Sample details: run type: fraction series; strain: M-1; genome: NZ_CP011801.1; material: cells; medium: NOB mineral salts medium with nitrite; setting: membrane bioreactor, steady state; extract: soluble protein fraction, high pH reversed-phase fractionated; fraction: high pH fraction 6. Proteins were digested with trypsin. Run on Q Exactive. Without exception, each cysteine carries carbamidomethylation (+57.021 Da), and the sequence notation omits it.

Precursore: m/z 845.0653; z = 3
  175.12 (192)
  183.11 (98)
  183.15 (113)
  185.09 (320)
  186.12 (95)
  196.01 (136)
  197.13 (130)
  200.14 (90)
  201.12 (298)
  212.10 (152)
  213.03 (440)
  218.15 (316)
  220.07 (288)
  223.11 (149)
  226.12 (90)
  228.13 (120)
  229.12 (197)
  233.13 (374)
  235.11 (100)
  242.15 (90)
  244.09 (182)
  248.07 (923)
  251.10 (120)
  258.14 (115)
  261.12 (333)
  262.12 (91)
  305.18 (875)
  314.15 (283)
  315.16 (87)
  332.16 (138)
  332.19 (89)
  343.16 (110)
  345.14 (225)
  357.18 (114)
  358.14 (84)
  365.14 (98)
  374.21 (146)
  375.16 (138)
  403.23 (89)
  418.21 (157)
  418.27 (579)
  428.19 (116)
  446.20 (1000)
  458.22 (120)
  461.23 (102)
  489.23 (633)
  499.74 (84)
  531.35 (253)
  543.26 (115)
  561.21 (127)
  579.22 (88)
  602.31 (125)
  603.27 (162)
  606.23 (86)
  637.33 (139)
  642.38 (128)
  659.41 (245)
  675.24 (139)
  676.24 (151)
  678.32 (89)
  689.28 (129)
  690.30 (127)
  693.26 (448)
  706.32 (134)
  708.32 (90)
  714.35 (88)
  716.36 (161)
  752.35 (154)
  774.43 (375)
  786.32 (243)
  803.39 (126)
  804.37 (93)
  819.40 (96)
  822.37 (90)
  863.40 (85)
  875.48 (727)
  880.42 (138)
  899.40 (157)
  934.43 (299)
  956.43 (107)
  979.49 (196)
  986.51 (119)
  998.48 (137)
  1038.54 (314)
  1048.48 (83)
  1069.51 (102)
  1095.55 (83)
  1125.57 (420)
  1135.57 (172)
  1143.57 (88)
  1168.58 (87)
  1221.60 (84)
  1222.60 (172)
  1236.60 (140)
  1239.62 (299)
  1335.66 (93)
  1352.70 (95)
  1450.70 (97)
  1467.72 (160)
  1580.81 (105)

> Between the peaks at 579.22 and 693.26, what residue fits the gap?
The step is 114.04; asparagine (N) has residue mass 114.04 and matches it.

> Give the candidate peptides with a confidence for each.
1) SCPSFNPYLDLNSYTDQILSAK [secure]

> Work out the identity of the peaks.
mz,ion
218.15,y2 +AK
305.18,y3 +S
418.27,y4 +L
531.35,y5 +I
659.41,y6 +Q
774.43,y7 +D
875.48,y8 +T
1038.54,y9 +Y
1125.57,y10 +S
1239.62,y11 +N
1352.70,y12 +L
1467.72,y13 +D
1580.81,y14 +L
1143.57,y20(2+)
248.07,b2 +SC
579.22,b5 +PSF
693.26,b6 +N
200.14,y2-H2O
201.12,y2-NH3
642.38,y6-NH3
1221.60,y11-H2O
1335.66,y12-NH3
1450.70,y13-NH3
561.21,b5-H2O
676.24,b6-NH3
220.07,a2
185.09,internal PS
212.10,internal NP
223.11,internal SY-CO
228.13,internal LN
229.12,internal LD
233.13,internal PY-CO
235.11,internal SF
242.15,internal QI
244.09,internal DQ
251.10,internal SY
261.12,internal PY
262.12,internal FN
314.15,internal PSF-H2O
315.16,internal LNS
332.16,internal PSF
343.16,internal DLN
345.14,internal TDQ
357.18,internal DQI
365.14,internal NSY
374.21,internal PYL
375.16,internal NPY
446.20,internal PSFN
458.22,internal TDQI
489.23,internal PYLD
543.26,internal PSFNP
602.31,internal PYLDL
706.32,internal PSFNPY
716.36,internal PYLDLN

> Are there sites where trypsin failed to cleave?
Missed sites: 0.

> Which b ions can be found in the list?
b2, b5 and b6.

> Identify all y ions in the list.
y2, y3, y4, y5, y6, y7, y8, y9, y10, y11, y12, y13, y14 and y20.

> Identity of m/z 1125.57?
That's y10 at m/z 1125.57, in other words the last 10 residues (SYTDQILSAK), charge 1+.